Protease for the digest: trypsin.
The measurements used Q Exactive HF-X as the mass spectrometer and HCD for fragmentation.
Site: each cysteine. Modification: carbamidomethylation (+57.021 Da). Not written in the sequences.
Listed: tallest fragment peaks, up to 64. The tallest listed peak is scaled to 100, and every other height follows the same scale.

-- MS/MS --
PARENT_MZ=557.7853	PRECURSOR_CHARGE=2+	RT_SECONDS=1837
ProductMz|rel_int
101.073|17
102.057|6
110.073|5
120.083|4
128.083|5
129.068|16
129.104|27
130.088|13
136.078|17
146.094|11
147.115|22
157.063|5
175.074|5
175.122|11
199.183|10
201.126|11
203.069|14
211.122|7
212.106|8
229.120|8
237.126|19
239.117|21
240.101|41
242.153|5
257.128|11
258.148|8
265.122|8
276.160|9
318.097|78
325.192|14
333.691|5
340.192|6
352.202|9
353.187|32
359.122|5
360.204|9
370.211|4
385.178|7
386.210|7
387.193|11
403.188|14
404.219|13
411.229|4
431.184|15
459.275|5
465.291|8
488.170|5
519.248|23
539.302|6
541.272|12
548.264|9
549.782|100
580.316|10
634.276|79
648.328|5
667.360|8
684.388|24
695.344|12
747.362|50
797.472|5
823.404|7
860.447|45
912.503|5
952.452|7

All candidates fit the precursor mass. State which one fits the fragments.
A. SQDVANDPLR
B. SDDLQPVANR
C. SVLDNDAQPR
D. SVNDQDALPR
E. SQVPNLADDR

B = SDDLQPVANR. The b and y ion matches total 1 for A, 9 for B, 1 for C, 1 for D and 1 for E.

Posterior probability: 99%
Peak annotations: 101.07 Q immonium | 175.07 a(2) | 175.12 y(1) | 203.07 b(2) | 318.10 b(3) | 360.20 y(3) | 403.19 a(4) | 431.18 b(4) | 459.28 y(4) | 539.30 y(5)-NH3 | 667.36 y(6)-NH3 | 684.39 y(6) | 797.47 y(7) | 912.50 y(8)